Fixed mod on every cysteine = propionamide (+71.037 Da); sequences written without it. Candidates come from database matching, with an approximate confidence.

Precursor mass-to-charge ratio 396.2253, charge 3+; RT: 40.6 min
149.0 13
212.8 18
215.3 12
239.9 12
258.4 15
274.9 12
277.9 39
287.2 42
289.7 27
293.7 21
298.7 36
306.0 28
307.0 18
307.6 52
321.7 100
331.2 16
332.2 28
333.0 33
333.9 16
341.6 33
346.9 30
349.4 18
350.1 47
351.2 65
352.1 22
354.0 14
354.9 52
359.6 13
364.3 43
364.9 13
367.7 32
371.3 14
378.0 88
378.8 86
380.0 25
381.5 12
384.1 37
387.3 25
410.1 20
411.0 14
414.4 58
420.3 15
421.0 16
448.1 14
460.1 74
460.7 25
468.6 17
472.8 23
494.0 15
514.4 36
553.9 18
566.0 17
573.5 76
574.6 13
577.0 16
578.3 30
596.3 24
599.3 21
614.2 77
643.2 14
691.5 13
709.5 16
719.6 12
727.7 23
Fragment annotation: 614.2 b6 | 460.1 y4 | 307.6 b6^2+ | 364.3 b7^2+ | 287.2 y5^2+ | 346.9 y3
Sequence: EKGDALILEAK
P(correct): 85%
Other candidates: none found
Mods: none
Chemical formula: C52H91N13O18
Precursor error: -5.4 ppm
Cleavages seen: 3 of 10
Source protein: ATPase (CPZ25_003350, A0A4P9C534)
Position in protein: 38-48
Species: Eubacterium maltosivorans

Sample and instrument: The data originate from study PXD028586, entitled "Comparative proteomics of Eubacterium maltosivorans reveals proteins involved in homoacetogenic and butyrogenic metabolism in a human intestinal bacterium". Sample source (organism): Eubacterium maltosivorans. Experimental condition: material: cells; time: late exponential phase. The digest was prepared with trypsin. Acquisition details: instrument LTQ Orbitrap, fragmentation CID. Fragment masses are of low resolution, good to about 0.5 m/z.